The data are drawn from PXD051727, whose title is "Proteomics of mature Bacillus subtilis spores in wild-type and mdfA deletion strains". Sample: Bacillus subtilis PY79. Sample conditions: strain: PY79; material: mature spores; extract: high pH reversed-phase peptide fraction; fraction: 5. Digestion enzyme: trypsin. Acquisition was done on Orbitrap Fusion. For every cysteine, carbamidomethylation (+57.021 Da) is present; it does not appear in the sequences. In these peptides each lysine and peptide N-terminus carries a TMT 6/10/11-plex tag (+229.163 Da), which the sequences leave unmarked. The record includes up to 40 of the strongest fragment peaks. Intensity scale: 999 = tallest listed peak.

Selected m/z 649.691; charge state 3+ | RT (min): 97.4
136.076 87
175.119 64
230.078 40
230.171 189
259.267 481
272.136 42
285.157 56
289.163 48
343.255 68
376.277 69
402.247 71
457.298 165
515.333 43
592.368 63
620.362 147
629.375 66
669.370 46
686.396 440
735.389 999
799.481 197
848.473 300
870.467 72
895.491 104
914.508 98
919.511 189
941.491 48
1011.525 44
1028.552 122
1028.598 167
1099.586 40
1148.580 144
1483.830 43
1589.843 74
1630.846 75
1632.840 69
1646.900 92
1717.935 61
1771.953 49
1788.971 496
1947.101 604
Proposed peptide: INYDLANDLGNLLNR
How sure: 99%
Cleavages seen: 14 of 14 | Source protein: Methionine--tRNA ligase (metG, P37465) | Position in protein: 359-373 | Organism: Bacillus subtilis
Peaks accounted for: imm Y 136.076 | y1 175.119 | int(ND) 230.078 | tag ion 230.171 | y2-NH3 272.136 | int(LGN) 285.157 | y2 289.163 | b1 343.255 | y3 402.247 | b2 457.298 | y4 515.333 | a3 592.368 | b3 620.362 | y5 629.375 | y6-NH3 669.370 | y6 686.396 | b4 735.389 | y7 799.481 | b5 848.473 | y8 914.508 | b6 919.511 | y9-NH3 1011.525 | y9 1028.552 | y10 1099.586 | b8 1148.580